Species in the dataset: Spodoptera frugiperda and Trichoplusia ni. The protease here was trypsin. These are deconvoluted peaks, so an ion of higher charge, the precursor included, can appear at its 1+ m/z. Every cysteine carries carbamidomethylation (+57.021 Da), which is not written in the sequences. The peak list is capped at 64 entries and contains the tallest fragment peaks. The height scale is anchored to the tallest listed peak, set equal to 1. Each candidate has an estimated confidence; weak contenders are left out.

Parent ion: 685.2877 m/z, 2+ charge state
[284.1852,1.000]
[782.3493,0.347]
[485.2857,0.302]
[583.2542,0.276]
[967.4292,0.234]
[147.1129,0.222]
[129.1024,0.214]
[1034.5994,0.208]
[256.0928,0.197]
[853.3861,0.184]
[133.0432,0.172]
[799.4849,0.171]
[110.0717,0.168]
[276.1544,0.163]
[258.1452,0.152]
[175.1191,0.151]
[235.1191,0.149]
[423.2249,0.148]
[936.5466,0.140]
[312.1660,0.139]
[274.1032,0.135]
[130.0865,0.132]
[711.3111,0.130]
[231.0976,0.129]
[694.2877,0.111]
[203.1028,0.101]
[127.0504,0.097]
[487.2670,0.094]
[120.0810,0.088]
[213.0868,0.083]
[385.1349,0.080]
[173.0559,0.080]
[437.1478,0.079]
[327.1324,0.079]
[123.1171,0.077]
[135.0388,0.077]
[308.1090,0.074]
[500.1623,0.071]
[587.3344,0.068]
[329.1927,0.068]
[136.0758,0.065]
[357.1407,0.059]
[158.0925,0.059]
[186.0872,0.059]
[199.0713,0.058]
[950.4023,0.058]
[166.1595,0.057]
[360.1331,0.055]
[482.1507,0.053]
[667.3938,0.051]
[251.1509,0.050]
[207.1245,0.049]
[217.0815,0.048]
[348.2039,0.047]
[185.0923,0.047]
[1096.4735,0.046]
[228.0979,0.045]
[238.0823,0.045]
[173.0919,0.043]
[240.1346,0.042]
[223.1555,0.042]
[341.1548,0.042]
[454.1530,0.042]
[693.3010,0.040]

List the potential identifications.
GDTENAAQCFEK (99%)

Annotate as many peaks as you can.
y6 = 782.3493 | y4 = 583.2542 | y8 = 967.4292 | y1 = 147.1129 | y1-H2O = 129.1024 | b3-H2O = 256.0928 | y7 = 853.3861 | imm. C(cam) = 133.0432 | y2 = 276.1544 | y2-H2O = 258.1452 | y3 = 423.2249 | b3 = 274.1032 | y1-NH3 = 130.0865 | y5 = 711.3111 | y5-NH3 = 694.2877 | imm. F = 120.0810 | b4-H2O = 385.1349 | b2 = 173.0559 | CFE internal = 437.1478 | b5-NH3 = 500.1623 | y8-NH3 = 950.4023 | AQC internal = 360.1331 | y9 = 1096.4735 | y5-H2O = 693.3010